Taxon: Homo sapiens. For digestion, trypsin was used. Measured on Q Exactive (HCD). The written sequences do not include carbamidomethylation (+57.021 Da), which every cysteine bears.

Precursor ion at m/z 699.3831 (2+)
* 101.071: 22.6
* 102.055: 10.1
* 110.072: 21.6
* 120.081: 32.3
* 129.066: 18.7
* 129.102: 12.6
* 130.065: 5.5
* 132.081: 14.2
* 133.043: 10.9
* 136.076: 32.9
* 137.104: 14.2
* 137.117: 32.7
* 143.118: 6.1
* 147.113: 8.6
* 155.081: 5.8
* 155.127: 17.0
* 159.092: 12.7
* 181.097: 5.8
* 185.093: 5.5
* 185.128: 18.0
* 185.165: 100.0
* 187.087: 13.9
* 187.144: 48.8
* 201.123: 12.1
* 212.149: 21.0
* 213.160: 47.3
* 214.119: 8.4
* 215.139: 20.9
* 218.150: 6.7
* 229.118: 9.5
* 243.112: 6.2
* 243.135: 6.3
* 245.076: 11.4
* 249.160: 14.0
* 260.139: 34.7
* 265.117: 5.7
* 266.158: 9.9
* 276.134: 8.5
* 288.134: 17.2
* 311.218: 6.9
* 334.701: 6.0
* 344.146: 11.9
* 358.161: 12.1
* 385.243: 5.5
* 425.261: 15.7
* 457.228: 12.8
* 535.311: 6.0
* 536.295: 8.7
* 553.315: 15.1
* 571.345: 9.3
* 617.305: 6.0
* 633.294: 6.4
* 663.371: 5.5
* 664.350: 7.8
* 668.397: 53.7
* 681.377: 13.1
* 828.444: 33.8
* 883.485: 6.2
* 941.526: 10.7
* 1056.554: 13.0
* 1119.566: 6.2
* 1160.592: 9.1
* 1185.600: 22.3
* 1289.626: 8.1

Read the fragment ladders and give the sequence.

The precursor m/z of 699.3831 at charge 2+ translates to a neutral mass of 1396.752 Da.

For the y series, read from the C-terminus and start from water plus a proton (19.018):
y1 155.127: +136.109 = K(+8.01)
y2 212.149: +57.022 = G
y3 311.218: +99.069 = V
y4 425.261: +114.043 = N
y5 553.315: +128.054 = Q
y6 681.377: +128.062 = Q
y7 828.444: +147.067 = F
y8 941.526: +113.082 = L/I
y9 1056.554: +115.028 = D
y10 1185.600: +129.046 = E
Step from the last y ion to MH+: 212.16 = a gap, perhaps L/I + V

b series | from N-terminus | start H+ (1.007):
b2 213.160: +212.153 = a gap, perhaps L/I + V
b4 457.228: +244.068 = a gap, perhaps D + E

These singly charged ions give only part of the sequence: [212.153]EDLFQQNVGK[+8.0142]. L stands for leucine or isoleucine, which have the same mass.

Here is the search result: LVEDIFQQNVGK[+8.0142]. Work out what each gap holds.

Gap 212.153 -> LV (212.152)
Calculated mass 1396.744 Da; observed 1396.752 Da.

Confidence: 0.90
Peak annotations:
m/z 155.13: y1
m/z 212.15: y2
m/z 311.22: y3
m/z 425.26: y4
m/z 553.32: y5
m/z 681.38: y6
m/z 828.44: y7
m/z 941.53: y8
m/z 1056.55: y9
m/z 1185.60: y10
m/z 213.16: b2
m/z 457.23: b4
m/z 137.12: y1-18
m/z 536.30: y5-17
m/z 664.35: y6-17
m/z 185.17: a2
m/z 344.15: internal VED
m/z 358.16: internal EDI
m/z 101.07: imm(Q)
m/z 102.06: imm(E)
m/z 120.08: imm(F)